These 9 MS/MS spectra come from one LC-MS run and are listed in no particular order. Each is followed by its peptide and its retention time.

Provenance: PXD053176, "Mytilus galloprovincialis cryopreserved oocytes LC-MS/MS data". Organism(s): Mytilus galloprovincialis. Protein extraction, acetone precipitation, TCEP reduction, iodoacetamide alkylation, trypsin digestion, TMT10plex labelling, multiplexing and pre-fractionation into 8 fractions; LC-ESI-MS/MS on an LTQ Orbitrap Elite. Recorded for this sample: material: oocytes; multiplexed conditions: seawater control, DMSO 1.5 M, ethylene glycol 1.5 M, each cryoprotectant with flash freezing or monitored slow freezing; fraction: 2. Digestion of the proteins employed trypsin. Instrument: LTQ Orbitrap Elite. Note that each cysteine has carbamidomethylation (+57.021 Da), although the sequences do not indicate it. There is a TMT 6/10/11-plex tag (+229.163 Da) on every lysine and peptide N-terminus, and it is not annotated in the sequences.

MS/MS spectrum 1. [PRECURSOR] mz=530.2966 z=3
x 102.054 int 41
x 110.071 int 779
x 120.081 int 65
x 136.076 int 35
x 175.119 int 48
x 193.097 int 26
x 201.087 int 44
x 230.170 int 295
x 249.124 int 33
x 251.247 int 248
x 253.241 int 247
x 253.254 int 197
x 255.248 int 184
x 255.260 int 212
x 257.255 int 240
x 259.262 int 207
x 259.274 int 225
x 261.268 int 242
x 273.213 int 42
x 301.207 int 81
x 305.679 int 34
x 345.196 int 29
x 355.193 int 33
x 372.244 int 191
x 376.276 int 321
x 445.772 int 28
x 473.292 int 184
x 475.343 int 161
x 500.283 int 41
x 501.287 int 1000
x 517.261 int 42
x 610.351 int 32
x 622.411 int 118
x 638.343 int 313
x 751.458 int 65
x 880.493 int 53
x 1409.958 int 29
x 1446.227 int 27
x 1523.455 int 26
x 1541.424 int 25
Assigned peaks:
102.054: imm E
110.071: imm H
120.081: imm F
201.087: internal AE
230.170: tag ion
273.213: a1
301.207: b1
355.193: b5++
372.244: b2
376.276: y1
473.292: a3
475.343: y2
501.287: b3
610.351: a4
622.411: y3
638.343: b4
751.458: y4
880.493: y5
Likeliest peptide: AAEHAEEFVK (99%)
Recorded at 80.3 min

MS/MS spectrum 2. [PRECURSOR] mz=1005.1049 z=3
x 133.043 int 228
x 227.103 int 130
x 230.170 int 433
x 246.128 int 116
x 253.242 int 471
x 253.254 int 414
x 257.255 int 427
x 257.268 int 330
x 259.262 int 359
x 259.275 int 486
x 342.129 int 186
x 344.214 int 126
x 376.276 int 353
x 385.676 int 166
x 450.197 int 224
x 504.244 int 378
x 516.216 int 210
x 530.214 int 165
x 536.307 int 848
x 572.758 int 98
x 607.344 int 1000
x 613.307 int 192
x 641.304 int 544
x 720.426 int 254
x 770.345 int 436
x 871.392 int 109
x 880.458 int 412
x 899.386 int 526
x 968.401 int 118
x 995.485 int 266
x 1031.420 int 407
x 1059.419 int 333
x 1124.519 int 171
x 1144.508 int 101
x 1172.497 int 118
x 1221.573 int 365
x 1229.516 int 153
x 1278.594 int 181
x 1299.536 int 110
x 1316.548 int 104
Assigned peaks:
133.043: imm C(cam)
227.103: internal PE
230.170: tag ion
342.129: internal PED
344.214: b1
376.276: y1
385.676: b4++
450.197: b5++
504.244: b2
530.214: b6++
536.307: y2
607.344: y3
613.307: a3
641.304: b3
720.426: y4
770.345: b4
871.392: a5
880.458: y5
899.386: b5
995.485: y6
1031.420: a6
1059.419: b6
1124.519: y7
1144.508: a7
1172.497: b7
1221.573: y8
1229.516: b8
1278.594: y9
1299.536: b9-NH3
1316.548: b9
Likeliest peptide: NCHEECLGSCTGTGPEDCLACK (99%)
Recorded at 90.9 min

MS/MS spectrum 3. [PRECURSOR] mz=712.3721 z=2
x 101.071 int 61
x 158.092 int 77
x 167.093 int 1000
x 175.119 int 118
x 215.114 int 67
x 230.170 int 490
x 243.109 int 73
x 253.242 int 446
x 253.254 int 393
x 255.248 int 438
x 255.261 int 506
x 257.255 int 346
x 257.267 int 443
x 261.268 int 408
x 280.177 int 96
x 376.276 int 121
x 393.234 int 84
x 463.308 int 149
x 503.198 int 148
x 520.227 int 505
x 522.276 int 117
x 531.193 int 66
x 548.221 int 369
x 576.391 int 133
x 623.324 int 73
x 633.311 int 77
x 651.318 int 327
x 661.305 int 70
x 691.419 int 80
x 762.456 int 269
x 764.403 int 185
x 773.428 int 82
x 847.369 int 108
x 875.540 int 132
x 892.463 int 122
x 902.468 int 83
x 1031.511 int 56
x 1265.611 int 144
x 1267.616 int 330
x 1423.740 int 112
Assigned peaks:
101.071: imm Q
158.092: y1-NH3
175.119: y1
215.114: y2-NH3
230.170: tag ion
393.234: b1
522.276: b2
623.324: a3
633.311: b3-H2O
651.318: b3
764.403: b4
773.428: y7
892.463: b5
902.468: y8
1031.511: y9
1423.740: precursor
Likeliest peptide: YEELQQTAGR (99%)
Recorded at 80.4 min

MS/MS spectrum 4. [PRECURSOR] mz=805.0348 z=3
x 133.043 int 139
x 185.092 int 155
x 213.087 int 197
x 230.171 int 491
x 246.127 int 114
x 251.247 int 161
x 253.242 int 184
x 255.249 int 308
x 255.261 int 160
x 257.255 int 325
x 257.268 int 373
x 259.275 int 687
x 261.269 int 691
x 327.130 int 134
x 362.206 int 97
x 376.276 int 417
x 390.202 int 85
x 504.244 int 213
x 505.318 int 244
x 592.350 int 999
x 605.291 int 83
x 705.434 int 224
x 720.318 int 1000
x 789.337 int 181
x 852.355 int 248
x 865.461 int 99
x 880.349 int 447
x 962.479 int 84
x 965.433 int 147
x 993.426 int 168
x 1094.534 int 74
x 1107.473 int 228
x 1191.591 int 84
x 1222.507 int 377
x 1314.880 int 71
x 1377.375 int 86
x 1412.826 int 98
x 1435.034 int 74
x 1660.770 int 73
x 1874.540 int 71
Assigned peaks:
133.043: imm C(cam)
185.092: internal DP-CO
213.087: internal DP
230.171: tag ion
327.130: internal NDP
362.206: a1
376.276: y1
390.202: b1
504.244: b2
505.318: y2
592.350: y3
605.291: b3
705.434: y4
720.318: b4
852.355: a5
865.461: y5
880.349: b5
962.479: y6-NH3
965.433: a6
993.426: b6
1094.534: y7
1107.473: b7
1191.591: y8
1222.507: b8
Likeliest peptide: CNTDCLNDPDNCISEK (99%)
Recorded at 95.5 min

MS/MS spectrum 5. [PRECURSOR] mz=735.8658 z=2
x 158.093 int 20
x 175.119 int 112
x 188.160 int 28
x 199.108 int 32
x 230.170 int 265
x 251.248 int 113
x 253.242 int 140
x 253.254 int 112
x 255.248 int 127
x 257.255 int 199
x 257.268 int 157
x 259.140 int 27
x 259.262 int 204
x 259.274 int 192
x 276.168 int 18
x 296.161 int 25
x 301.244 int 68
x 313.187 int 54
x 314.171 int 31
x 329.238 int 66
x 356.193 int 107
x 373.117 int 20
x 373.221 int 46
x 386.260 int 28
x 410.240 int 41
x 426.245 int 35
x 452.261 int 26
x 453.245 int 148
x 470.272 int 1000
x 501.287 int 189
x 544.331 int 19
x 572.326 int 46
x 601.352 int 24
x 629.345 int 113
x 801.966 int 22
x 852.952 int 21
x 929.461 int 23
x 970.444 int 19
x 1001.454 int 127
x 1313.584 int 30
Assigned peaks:
158.093: y1-NH3
175.119: y1
199.108: internal PT
230.170: tag ion
259.140: y2-NH3
276.168: y2
296.161: internal PPT
301.244: a1
329.238: b1
356.193: y3-NH3
373.117: internal PCD
373.221: y3
386.260: b2
452.261: y4-H2O
453.245: y4-NH3
470.272: y4
501.287: b3
544.331: a4
572.326: b4
601.352: a5
629.345: b5
970.444: y9
1001.454: b8
Likeliest peptide: VGDAGPCDPPTR (99%)
Recorded at 68.1 min

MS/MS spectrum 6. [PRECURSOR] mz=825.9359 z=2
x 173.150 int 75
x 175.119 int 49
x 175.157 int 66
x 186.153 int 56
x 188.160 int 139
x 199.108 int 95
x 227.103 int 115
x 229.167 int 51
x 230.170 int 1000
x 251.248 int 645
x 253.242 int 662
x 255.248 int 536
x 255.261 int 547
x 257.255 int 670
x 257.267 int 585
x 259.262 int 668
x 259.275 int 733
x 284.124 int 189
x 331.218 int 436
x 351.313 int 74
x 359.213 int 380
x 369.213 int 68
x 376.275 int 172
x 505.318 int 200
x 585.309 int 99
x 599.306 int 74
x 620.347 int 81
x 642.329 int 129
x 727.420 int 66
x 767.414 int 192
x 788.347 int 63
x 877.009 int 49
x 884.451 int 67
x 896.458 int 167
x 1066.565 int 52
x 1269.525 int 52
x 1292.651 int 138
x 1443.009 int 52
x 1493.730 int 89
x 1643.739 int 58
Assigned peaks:
230.170: tag ion
284.124: internal PEG
331.218: a1
359.213: b1
376.275: y1
505.318: y2
585.309: b3
620.347: y3
642.329: b4
767.414: y4
884.451: b6
896.458: y5
1066.565: y7
1292.651: y9
Likeliest peptide: EPEGIEFDEK (99%)
Recorded at 110.3 min

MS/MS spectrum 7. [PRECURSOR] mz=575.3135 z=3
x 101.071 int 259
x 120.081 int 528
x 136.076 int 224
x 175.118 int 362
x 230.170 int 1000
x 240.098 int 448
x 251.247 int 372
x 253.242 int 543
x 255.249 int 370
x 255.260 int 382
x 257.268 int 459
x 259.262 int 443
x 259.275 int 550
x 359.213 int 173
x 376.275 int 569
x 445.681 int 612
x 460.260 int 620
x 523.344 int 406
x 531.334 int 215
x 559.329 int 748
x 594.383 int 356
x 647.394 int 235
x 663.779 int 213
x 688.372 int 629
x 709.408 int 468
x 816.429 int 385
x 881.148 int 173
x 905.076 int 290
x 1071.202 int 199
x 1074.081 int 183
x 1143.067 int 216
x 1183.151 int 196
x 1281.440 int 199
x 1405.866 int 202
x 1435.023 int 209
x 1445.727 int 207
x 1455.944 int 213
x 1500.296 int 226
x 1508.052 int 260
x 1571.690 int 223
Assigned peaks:
101.071: imm Q
120.081: imm F
230.170: tag ion
359.213: b1
376.275: y1
460.260: b2
523.344: y2
531.334: a3
559.329: b3
594.383: y3
688.372: b4
709.408: y4
816.429: b5
Likeliest peptide: ETVEQQADAFK (99%)
Recorded at 102.7 min

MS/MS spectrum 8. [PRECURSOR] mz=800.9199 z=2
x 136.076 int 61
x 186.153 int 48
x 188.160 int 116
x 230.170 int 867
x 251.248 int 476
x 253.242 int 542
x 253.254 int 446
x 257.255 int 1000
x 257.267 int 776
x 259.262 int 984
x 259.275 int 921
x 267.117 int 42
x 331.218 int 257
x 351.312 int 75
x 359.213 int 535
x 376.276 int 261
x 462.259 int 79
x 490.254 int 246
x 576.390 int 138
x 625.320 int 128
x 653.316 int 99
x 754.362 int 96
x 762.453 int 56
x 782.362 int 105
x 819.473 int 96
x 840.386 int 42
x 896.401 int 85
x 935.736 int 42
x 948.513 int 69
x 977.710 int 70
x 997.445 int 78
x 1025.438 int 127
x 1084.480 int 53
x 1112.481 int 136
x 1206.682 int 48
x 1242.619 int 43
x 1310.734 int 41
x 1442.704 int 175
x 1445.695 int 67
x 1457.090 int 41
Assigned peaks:
136.076: imm Y
230.170: tag ion
331.218: a1
359.213: b1
376.276: y1
462.259: a2
490.254: b2
576.390: y3
625.320: a3
653.316: b3
754.362: a4
762.453: y5
782.362: b4
819.473: y6
896.401: b6
948.513: y7
997.445: a7
1025.438: b7
1084.480: a8
1112.481: b8
1242.619: y9
Likeliest peptide: EMYEGGESIK (99%)
Recorded at 95.2 min

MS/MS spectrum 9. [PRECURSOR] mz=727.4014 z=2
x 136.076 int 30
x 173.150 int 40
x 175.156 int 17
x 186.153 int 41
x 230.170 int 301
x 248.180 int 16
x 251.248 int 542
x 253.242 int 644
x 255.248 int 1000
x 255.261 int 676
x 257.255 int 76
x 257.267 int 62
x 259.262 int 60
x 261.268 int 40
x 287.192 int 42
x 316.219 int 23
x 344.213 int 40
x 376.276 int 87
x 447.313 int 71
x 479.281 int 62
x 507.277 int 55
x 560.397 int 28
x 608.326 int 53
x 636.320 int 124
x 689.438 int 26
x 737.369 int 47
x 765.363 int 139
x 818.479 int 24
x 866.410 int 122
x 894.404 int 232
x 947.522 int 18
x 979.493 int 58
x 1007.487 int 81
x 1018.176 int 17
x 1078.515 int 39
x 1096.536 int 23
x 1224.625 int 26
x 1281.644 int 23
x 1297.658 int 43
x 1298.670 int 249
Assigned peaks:
136.076: imm Y
230.170: tag ion
287.192: b1
316.219: a2
344.213: b2
376.276: y1
447.313: y2
479.281: a3
507.277: b3
560.397: y3
608.326: a4
636.320: b4
689.438: y4
737.369: a5
765.363: b5
818.479: y5
866.410: a6
894.404: b6
947.522: y6
979.493: a7
1007.487: b7
1078.515: b8
Likeliest peptide: GGYEEELAK (99%)
Recorded at 92.5 min